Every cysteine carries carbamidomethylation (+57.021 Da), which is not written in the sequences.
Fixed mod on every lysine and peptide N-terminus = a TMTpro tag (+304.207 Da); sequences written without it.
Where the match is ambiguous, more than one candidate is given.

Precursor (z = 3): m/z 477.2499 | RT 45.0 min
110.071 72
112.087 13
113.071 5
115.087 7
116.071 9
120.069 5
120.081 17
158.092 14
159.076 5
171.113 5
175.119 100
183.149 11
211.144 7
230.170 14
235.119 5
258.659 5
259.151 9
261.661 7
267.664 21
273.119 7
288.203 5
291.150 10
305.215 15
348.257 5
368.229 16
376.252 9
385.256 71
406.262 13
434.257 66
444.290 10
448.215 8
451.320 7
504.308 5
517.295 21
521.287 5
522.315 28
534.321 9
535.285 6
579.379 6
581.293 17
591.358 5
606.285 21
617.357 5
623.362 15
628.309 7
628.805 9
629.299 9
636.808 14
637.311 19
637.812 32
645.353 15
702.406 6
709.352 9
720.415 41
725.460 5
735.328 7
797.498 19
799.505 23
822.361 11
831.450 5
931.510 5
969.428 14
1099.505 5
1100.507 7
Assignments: y1 175.119; y4 448.215; y6 606.285; y7 735.328; y8 822.361; y9 969.428; b7++ 535.285; y1-NH3 158.092; y2-NH3 273.119; b2-NH3 591.358; immonium R-NH3 112.087; immonium F 120.081; whole tag 305.215
Hits:
* RFSEGTSADR, 0.99
Elemental formula: C53[13C]7H97N17[15N]2O21
Monoisotopic mass: 1428.7282 Da
Bond coverage: 7 of 9
From protein: 26S proteasome regulatory subunit 10B (PSMC6, P62333)
Protein positions: 242-251
Species: Homo sapiens
Precursor neutral mass: 1428.728 Da

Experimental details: The sample was obtained from Homo sapiens. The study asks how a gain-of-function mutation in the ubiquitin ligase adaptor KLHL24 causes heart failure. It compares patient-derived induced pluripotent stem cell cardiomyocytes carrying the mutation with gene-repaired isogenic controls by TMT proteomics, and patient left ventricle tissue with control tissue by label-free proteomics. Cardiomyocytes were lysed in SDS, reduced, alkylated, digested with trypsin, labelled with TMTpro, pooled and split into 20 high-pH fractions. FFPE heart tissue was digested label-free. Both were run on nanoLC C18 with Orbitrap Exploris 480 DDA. Proteins were proteolysed with trypsin. Measured on Orbitrap Exploris 480 (HCD).